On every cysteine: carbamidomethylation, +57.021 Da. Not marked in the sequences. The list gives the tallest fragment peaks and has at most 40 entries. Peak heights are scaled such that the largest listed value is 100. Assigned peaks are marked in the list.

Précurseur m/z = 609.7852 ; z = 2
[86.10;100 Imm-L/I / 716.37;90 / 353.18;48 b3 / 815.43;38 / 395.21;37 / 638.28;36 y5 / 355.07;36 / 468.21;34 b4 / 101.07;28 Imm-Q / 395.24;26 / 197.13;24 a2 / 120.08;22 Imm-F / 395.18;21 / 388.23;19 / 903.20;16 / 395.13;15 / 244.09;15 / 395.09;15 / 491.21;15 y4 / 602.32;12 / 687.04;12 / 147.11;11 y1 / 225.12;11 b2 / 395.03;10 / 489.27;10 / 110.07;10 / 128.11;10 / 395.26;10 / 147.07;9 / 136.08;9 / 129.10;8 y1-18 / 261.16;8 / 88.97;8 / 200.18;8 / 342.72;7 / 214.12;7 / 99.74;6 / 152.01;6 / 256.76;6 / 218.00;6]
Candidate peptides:
1) [-17.0265]-QLQDLFDNDK (99%)
Mods: cyclisation to pyroglutamate on the N-terminus; Molecular formula: C53H79N13O20; Matched intensity: 41%; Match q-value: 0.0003; Order not fixed by the main ion series: Q1-L2, D7-D9

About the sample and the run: Material from Schistosoma mansoni was analysed. The protease here was trypsin. Which instrument? Q Exactive HF.